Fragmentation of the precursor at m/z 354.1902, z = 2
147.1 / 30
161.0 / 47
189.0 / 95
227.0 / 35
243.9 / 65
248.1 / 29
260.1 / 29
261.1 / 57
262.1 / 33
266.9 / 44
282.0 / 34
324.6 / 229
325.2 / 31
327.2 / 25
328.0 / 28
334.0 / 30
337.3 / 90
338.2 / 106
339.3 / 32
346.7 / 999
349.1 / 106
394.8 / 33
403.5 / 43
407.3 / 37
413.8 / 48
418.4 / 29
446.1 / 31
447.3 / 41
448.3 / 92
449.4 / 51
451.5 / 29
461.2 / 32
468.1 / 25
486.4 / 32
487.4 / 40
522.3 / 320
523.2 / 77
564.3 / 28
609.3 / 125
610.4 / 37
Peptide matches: no peptide assigned

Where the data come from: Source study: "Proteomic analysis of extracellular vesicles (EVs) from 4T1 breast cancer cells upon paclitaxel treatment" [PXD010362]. The sample originates from Mus musculus. Conditions of this sample: strain: 4T1; material: extracellular vesicles; treatment: vehicle (cremophor); time: 72 h; medium: EV-depleted medium with 5% FBS. The instrument used was LTQ Orbitrap Elite. The fragment scans are low resolution (about ±0.5 m/z).